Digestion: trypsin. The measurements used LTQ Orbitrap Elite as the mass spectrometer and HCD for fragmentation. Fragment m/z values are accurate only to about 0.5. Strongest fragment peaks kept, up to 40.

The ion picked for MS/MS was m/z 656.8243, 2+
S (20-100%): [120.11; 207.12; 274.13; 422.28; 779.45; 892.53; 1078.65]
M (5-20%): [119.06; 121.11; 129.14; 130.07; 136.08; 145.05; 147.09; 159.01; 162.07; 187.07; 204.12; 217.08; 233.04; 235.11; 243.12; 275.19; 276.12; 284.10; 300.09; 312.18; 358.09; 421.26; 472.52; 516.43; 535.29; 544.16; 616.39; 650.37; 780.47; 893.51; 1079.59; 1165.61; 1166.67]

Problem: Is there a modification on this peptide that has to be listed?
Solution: No modifications to list.

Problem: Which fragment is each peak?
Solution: 207.12: a2; 1078.65: y10; 274.13: b3-H2O; 892.53: y8; 422.28: y4; 779.45: y7; 275.19: y3; 235.11: b2; 1165.61: y11; 129.14: y1-H2O; 1079.59: y10 13C; 650.37: y6; 204.12: y2; 893.51: y8 13C; 1166.67: y11 13C; 187.07: y2-NH3; 535.29: y5; 780.47: y7 13C; 217.08: b2-H2O; 147.09: y1; 421.26: b4; 516.43: b5-H2O

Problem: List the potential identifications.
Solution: FSGELEDLFAGK
Certainty: 99%
Not ruled out: none close

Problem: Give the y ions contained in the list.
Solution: y1, y2, y3, y4, y5, y6, y7, y8, y10 and y11.